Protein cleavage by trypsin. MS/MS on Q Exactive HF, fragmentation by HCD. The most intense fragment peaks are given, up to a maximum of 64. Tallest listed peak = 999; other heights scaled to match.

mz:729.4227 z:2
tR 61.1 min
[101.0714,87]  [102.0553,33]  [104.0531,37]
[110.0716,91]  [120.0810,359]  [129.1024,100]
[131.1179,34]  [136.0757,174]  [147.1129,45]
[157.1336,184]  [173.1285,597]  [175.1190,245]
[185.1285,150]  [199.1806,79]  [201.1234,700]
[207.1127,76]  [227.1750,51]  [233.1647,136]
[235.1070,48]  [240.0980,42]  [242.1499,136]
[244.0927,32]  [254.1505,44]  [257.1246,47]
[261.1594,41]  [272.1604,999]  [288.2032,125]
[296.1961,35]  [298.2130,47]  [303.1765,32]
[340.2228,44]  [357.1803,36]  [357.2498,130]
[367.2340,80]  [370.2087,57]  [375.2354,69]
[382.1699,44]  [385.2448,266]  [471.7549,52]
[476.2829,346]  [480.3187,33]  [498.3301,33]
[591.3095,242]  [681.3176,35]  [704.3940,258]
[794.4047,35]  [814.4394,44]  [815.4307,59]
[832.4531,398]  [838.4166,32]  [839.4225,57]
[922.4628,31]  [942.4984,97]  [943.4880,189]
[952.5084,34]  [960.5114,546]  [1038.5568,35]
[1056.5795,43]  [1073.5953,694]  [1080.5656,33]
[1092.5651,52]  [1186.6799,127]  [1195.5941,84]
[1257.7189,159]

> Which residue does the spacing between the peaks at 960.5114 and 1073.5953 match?
It works out to 113.0839, which fits leucine or isoleucine (L/I) (residue mass 113.0841).

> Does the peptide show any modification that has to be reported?
No, there is none to report.

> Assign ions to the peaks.
175.12 y1+ +R; 288.20 y2+ +I; 375.24 y3+ +S; 476.28 y4+ +T; 591.31 y5+ +D; 704.39 y6+ +I; 832.45 y7+ +Q; 960.51 y8+ +Q; 1073.60 y9+ +L; 1186.68 y10+ +I; 1257.72 y11+ +A; 201.12 b2+ +SI; 272.16 b3+ +A; 385.24 b4+ +I; 498.33 b5+ +L; 814.44 y7-H2O+; 815.43 y7-NH3+; 942.50 y8-H2O+; 943.49 y8-NH3+; 471.75 y8-H2O++; 254.15 b3-H2O+; 367.23 b4-H2O+; 480.32 b5-H2O+; 173.13 a2+; 357.25 a4+; 157.13 int(IA-CO); 185.13 int(IA); 199.18 int(IL-CO); 227.18 int(IL); 242.15 int(LQ); 257.12 int(QQ); 298.21 int(IAI); 370.21 int(LQQ); 101.07 imm Q

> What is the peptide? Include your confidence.
SIAILQQIDTSIR
Certainty: almost certain, 99%

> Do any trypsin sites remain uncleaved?
No, none.

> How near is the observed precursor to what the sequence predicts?
Using the theoretical m/z of 729.4197, one obtains an error of +4.0 ppm.